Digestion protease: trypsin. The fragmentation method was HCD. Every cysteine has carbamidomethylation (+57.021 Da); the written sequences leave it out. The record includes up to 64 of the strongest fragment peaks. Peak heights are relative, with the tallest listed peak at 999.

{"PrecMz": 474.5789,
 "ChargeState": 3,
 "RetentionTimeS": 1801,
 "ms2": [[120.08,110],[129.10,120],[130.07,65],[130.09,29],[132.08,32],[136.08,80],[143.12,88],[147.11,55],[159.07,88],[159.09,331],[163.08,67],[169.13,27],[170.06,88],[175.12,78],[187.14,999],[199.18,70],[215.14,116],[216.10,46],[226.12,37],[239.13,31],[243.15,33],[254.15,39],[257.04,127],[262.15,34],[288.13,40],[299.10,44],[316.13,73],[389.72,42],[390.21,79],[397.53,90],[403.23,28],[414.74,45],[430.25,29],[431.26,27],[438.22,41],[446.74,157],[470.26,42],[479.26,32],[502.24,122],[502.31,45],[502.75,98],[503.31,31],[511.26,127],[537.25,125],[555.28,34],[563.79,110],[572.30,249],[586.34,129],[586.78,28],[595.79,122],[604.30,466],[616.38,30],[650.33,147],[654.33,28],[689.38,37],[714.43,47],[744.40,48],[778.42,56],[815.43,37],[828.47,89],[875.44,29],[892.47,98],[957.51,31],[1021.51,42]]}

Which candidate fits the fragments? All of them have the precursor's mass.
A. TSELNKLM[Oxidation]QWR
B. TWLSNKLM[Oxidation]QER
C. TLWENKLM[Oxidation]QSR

C fits best.

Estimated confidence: firm
Assigned peaks: 159.09 immonium W, 175.12 y1, 187.14 a2, 215.14 b2, 243.15 internal NK, 262.15 y2, 288.13 internal WE-CO, 316.13 internal WE, 389.72 y6²⁺, 390.21 y3, 414.74 y7-CH4SO²⁺, 438.22 y7-NH3²⁺, 446.74 y7²⁺, 479.26 y8-CH4SO²⁺, 511.26 y8²⁺, 537.25 y4, 572.30 y9-CH4SO²⁺, 586.34 y5-CH4SO, 595.79 y9-NH3²⁺, 604.30 y9²⁺, 650.33 y5, 714.43 y6-CH4SO, 778.42 y6, 828.47 y7-CH4SO, 875.44 y7-NH3, 892.47 y7, 957.51 y8-CH4SO, 1021.51 y8